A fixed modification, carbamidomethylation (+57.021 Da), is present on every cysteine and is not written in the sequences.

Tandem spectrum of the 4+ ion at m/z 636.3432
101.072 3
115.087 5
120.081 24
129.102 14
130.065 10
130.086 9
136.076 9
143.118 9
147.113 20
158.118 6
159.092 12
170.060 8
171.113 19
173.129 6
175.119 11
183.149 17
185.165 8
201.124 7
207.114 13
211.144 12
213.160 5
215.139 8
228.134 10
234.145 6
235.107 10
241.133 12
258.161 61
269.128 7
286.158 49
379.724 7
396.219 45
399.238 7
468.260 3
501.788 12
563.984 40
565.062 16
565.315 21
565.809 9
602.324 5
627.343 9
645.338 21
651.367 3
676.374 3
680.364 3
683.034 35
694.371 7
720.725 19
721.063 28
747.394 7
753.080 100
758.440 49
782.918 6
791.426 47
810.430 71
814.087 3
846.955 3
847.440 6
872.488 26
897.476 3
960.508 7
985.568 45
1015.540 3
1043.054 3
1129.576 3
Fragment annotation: 175.119 (y1), 563.984 (y14+++), 602.324 (y15+++), 645.338 (y16+++), 683.034 (y17+++), 720.725 (y18+++), 753.080 (y19+++), 565.062 (y19++++), 791.426 (y20+++), 810.430 (y21+++), 171.113 (b2), 399.238 (y3-H2O), 1015.540 (y17-NH3++), 143.118 (a2), 565.315 (y19++++ 13C), 721.063 (y18+++ 13C)
Assignment: IGDPLLEDTRMGPLINRPHLER, 0.90
Modifications: none | Chemical formula: C110H184N34O33S | Theoretical neutral mass: 2541.3486 Da | Explained intensity: 43% | Bond coverage: 9 of 21 | From protein: 4-trimethylaminobutyraldehyde dehydrogenase (ALDH9A1, P49189) | Location: 317-338 | Taxon: Homo sapiens | Measured neutral mass: 2541.344 Da | Residues whose order the peaks leave open: T9-E21

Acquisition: Sampled organism(s): Homo sapiens. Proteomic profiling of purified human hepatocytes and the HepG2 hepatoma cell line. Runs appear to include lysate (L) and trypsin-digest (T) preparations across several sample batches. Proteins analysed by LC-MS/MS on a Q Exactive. Conditions of this sample: method: Q Exactive, LC-MS/MS. The proteins were cleaved with trypsin. Precursor fragmentation: HCD.